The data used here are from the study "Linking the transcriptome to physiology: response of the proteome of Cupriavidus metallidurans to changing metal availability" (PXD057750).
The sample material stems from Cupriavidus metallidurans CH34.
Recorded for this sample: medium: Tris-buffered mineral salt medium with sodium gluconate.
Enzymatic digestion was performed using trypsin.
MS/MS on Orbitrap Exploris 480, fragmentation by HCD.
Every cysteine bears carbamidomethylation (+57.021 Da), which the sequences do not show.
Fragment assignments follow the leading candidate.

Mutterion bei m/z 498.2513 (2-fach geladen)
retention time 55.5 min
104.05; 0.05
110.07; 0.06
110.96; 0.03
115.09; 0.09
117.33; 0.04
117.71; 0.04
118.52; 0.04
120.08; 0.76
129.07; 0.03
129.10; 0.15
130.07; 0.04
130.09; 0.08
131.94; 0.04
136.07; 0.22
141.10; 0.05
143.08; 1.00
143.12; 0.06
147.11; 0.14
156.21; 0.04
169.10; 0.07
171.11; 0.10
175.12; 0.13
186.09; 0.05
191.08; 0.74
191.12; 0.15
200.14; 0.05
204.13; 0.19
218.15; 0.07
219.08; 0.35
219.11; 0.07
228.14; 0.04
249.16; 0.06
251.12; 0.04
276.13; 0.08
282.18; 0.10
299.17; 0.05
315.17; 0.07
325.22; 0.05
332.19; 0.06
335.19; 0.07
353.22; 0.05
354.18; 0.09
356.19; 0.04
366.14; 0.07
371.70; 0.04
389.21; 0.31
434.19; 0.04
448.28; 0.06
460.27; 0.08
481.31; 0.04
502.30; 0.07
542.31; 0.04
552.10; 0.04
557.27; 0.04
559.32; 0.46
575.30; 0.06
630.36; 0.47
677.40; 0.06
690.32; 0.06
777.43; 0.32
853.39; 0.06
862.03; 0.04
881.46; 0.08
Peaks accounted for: 104.05 = Imm-M, 120.08 = Imm-F, 129.07 = internal AG, 129.10 = y(1)-H2O+, 130.09 = y(1)-NH3+, 143.12 = internal GL-CO, 147.11 = y(1)+, 171.11 = internal GL, 186.09 = internal GQ, 191.08 = a(2)+, 204.13 = y(2)+, 219.08 = b(2)+, 276.13 = internal FAG, 299.17 = internal LGQ, 315.17 = y(3)-NH3+, 332.19 = y(3)+, 356.19 = internal GLGQ, 366.14 = b(3)+, 389.21 = y(4)+, 502.30 = y(5)+, 559.32 = y(6)+, 630.36 = y(7)+, 777.43 = y(8)+
Candidate sequences:
- SMFAGLGQGK [firm]
Elemental formula: C43H70N12O13S
Theoretical neutral mass: 994.4906 Da
Share of listed intensity explained: 58%
Bond coverage: 8 of 9
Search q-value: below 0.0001
Organism: Cupriavidus metallidurans
Neutral mass: 994.488 Da
Order not fixed by the main ion series: S1-M2